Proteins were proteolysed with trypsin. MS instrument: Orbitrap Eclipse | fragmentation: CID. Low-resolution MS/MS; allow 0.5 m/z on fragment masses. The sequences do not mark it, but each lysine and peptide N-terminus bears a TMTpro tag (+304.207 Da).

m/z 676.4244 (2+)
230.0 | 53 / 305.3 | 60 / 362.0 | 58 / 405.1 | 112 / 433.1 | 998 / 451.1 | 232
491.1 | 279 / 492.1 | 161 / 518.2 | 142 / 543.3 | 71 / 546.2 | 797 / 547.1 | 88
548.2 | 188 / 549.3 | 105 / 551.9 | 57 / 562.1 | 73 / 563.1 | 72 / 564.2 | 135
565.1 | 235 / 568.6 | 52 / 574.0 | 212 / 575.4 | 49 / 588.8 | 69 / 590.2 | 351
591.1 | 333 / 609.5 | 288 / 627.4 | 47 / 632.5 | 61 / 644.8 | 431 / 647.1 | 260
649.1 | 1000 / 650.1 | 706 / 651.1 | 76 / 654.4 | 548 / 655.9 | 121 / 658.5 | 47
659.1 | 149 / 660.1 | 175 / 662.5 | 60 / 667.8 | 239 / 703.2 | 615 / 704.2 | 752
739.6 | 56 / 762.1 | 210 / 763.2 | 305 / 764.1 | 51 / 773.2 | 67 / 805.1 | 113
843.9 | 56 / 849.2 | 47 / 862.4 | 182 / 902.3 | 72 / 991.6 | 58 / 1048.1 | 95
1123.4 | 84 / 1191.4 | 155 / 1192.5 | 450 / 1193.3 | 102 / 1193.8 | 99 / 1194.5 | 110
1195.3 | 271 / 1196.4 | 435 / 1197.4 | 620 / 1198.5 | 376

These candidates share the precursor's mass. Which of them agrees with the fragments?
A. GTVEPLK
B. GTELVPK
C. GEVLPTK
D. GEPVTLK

GEVLPTK, listed as C. Per candidate, the matched b and y ions number 4 for A, 4 for B, 8 for C and 6 for D.

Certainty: 95%
Ion assignments: 362.0 b1, 433.1 y1-18, 451.1 y1, 491.1 b2, 562.1 a3, 590.2 b3, 649.1 y3, 703.2 b4